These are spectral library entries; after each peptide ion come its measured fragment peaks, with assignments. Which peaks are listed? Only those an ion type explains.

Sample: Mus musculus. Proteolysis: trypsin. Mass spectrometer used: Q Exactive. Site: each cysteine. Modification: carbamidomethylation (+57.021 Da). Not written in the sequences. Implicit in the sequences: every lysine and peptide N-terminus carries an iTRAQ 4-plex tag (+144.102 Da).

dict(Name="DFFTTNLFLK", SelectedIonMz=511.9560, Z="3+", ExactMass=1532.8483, ms2=[(120.081,84.6,"F immonium"),(145.108,27.0,"intact tag"),(260.136,14.4,"b1+"),(291.215,97.4,"y1+"),(404.299,100.0,"y2+"),(407.205,26.6,"b2+"),(526.279,17.9,"a3+"),(551.368,60.3,"y3+"),(554.274,40.9,"b3+"),(637.311,39.1,"b4-H2O+"),(655.323,13.5,"b4+"),(664.452,8.7,"y4+"),(738.357,15.7,"b5-H2O+"),(852.399,9.1,"b6-H2O+"),(870.412,23.8,"b6+")])
Estimated confidence: firm, 99%

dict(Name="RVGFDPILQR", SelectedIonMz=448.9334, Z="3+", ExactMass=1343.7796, ms2=[(120.081,17.7,"F immonium"),(145.108,14.1,"intact tag"),(158.092,5.0,"y1-NH3+"),(175.119,30.6,"y1+"),(183.149,13.9,"internal PI-CO"),(211.144,8.0,"internal PI"),(229.154,6.4,"b3++"),(242.150,7.0,"internal LQ"),(286.151,11.5,"y2-NH3+"),(302.688,7.3,"b4++"),(303.176,10.3,"y2+"),(313.703,3.3,"y5++"),(351.196,3.8,"b5-H2O++"),(360.201,100.0,"b5++"),(383.252,3.9,"b2-NH3+"),(399.235,6.7,"y3-NH3+"),(408.728,9.4,"b6++"),(416.261,47.5,"y3+"),(440.274,14.5,"b3-NH3+"),(457.299,6.5,"b3+"),(529.346,23.2,"y4+"),(576.374,15.7,"a4+"),(587.342,5.4,"b4-NH3+"),(604.369,11.6,"b4+"),(609.372,3.9,"y5-NH3+"),(626.398,49.0,"y5+"),(702.370,9.5,"b5-NH3+"),(719.396,32.9,"b5+"),(816.449,3.5,"b6+")])
Estimated confidence: firm, 99%